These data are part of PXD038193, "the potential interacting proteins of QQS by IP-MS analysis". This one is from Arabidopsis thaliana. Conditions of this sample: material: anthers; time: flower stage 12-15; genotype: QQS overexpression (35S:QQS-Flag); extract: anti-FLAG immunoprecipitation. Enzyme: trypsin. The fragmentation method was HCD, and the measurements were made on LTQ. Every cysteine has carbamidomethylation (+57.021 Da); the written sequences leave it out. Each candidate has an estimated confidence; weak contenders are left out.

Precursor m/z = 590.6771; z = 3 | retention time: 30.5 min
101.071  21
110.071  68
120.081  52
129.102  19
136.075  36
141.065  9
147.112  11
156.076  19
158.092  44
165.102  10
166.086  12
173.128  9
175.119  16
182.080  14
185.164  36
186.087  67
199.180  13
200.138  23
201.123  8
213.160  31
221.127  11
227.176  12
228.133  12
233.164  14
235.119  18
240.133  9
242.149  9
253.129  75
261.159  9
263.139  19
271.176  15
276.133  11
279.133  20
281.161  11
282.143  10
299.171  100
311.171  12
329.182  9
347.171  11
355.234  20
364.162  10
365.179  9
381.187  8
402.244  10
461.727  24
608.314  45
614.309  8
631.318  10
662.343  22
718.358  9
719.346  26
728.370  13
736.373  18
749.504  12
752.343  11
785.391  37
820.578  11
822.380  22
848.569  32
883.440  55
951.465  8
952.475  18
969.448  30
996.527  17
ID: VGLRPILVHGGGPDINR (90%)
Modifications: none | Elemental formula: C78H132N26O21 | Precursor mass error: +1.9 ppm | Intensity explained: 21% | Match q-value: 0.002 | Specificity: one end was not made by the enzyme
Fragment ions: immonium H = 110.071, y1-NH3 = 158.092, y8 = 785.391, b8 = 848.569, y9(2+) = 461.727, a2 = 129.102, y1 = 175.119, y7 = 728.370, b7 = 749.504, a8 = 820.578, y3 = 402.244